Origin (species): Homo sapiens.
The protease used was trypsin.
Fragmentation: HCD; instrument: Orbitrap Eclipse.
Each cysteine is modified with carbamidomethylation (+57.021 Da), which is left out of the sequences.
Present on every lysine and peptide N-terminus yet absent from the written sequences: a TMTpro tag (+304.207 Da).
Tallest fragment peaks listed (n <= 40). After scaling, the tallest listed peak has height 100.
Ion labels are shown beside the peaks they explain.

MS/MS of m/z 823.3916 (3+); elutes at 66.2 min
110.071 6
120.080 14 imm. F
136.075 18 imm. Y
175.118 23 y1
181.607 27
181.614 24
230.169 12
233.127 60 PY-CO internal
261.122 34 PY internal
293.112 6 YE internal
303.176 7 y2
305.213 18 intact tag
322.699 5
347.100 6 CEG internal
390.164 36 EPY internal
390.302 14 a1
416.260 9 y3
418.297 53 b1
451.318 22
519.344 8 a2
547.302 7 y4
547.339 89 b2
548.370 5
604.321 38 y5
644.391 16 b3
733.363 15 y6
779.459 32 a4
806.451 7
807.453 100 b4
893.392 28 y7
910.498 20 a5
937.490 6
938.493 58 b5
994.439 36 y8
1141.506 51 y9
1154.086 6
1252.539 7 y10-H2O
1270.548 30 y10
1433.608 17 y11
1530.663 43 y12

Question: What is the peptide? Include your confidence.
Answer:
1. IEPYMPYEFTCEGMLQR: almost certain

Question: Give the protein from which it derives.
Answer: Alpha-1,6-mannosylglycoprotein 6-beta-N-acetylglucosaminyltransferase A (MGAT5, Q09328), residues 599 to 615.